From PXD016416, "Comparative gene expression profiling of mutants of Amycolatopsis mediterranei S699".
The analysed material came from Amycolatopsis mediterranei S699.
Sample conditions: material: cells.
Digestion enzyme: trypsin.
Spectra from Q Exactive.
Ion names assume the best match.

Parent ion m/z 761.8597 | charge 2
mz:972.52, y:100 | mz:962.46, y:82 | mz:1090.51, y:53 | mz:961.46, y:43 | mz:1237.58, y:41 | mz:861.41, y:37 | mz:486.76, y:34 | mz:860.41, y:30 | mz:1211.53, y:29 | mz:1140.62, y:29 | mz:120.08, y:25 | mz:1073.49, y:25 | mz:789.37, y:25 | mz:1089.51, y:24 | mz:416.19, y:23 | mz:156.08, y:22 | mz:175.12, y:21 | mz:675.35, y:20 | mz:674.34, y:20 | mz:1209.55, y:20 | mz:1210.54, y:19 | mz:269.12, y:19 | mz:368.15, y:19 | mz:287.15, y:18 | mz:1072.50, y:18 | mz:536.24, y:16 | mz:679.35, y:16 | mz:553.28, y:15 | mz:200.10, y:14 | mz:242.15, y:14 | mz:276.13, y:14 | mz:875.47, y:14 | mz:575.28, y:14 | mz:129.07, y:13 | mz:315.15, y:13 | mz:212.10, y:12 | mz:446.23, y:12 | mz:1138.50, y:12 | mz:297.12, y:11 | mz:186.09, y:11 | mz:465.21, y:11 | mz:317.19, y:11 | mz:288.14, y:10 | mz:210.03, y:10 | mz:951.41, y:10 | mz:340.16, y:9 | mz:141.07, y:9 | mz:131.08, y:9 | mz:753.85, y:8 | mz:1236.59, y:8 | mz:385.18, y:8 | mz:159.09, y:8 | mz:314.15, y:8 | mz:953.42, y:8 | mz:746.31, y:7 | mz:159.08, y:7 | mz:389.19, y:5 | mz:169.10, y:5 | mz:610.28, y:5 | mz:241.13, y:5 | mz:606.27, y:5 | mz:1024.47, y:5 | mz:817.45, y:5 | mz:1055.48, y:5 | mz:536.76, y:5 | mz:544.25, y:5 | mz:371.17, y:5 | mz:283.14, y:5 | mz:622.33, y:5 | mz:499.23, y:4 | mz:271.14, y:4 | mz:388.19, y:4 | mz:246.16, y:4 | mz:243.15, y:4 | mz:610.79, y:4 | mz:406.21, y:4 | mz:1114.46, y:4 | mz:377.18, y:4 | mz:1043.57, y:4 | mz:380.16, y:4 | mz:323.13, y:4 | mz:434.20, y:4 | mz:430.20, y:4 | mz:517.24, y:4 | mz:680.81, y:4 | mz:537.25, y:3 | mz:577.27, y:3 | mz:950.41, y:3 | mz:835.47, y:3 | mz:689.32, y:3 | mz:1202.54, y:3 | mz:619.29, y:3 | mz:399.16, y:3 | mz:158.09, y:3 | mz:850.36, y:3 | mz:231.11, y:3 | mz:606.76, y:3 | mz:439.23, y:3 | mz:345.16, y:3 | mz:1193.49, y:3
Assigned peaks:
mz,ion
175.12,y1 +R
246.16,y2 +A
317.19,y3 +A
446.23,y4 +E
575.28,y5 +E
674.34,y6 +V
789.37,y7 +D
860.41,y8 +A
961.46,y9 +T
1089.51,y10 +Q
1236.59,y11 +F
129.07,b2 +GA
186.09,b3 +G
434.20,b5 +TF
1072.50,y10-NH3
610.28,y11-NH3++
689.32,y13-NH3++
269.12,b4-H2O
416.19,b5-H2O
544.25,b6-H2O
158.09,a3
406.21,a5
377.18,int(TFQ)
120.08,imm(F)
Assignment: GAGTFQTADVEEAAR, 99%
Modifications: none; Molecular formula: C63H99N19O25; Calculated mass: 1521.7059 Da; Intensity explained: 27%; Bond coverage: 13 of 14; Protein match: LmbE family protein (RAM_03225, A0A9R0NR70); Location: 92-106; Species: Amycolatopsis mediterranei; Precursor neutral mass: 1521.705 Da